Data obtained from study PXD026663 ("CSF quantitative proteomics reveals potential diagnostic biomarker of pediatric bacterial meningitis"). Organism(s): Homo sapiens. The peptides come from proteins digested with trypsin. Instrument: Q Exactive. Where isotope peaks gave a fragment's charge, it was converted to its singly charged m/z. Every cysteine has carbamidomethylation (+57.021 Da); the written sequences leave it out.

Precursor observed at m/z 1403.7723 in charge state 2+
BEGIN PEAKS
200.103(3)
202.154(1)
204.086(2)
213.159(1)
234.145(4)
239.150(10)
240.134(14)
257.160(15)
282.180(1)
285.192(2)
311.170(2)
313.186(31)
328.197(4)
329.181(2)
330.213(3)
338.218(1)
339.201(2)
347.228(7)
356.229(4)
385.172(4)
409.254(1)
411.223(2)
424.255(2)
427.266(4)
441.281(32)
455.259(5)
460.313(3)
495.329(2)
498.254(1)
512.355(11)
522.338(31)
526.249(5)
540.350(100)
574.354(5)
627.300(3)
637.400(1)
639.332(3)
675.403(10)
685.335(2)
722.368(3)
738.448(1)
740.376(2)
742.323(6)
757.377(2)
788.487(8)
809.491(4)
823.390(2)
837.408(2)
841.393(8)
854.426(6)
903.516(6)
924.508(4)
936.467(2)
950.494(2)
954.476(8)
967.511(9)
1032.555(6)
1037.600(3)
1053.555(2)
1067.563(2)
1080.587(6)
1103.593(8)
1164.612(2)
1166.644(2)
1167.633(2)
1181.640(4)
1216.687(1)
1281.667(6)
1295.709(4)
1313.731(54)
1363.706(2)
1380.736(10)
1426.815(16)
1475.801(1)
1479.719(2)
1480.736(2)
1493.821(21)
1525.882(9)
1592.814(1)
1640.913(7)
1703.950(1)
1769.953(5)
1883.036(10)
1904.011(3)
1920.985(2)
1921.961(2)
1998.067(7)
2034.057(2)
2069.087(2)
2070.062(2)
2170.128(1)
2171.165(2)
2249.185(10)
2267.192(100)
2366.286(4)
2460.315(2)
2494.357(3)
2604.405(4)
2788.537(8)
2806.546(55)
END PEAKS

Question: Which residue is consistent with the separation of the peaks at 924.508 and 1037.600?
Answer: The spacing comes out at 113.092. That corresponds to leucine or isoleucine (L/I), residue mass 113.084.

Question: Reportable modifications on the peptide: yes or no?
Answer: Negative.

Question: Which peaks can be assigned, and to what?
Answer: y2 234.15 | y3 347.23 | y4 460.31 | y5 574.35 | y6 675.40 | y7 788.49 | y8 903.52 | y9 1032.56 | y10 1103.59 | y11 1216.69 | y12 1313.73 | y13 1426.82 | y14 1525.88 | y15 1640.91 | y16 1769.95 | y17 1883.04 | y18 1998.07 | y19 2069.09 | y20 2170.13 | y21 2267.19 | y22 2366.29 | y23 2494.36 | b3 313.19 | b4 441.28 | b5 540.35 | b6 637.40 | b7 738.45 | b8 809.49 | b9 924.51 | b10 1037.60 | b11 1166.64 | b12 1281.67 | b13 1380.74 | b14 1493.82 | b16 1703.95 | b23 2460.32 | y12-18 1295.71 | y21-18 2249.19 | y24-18 2604.41 | b4-17 424.26 | b5-18 522.34 | b13-17 1363.71 | b14-18 1475.80 | a3 285.19 | a5 512.36 | parent 2806.55 | internal-AQ 200.10 | internal-VL 213.16 | internal-QK 257.16 | internal-PLA 282.18 | internal-ITN-18 311.17 | internal-AQK 328.20 | internal-ITN 329.18 | internal-QKV 356.23 | internal-PTAD 385.17 | internal-PLAE 411.22 | internal-AQKV 427.27 | internal-PTADL 498.25 | internal-PLAED 526.25 | internal-PTADLE 627.30 | internal-PLAEDI 639.33

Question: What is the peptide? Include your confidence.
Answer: {"LAQKVPTADLEDVLPLAEDITNILSK": "secure, 99%"}

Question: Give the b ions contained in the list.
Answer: b3, b4, b5, b6, b7, b8, b9, b10, b11, b12, b13, b14, b16 and b23.

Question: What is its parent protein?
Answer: Vitamin D-binding protein (GC, P02774), residues 239 to 264.

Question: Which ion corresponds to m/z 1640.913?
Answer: The peak at m/z 1640.913 is the ion y15, which here means the last 15 residues (DVLPLAEDITNILSK), charge 1+.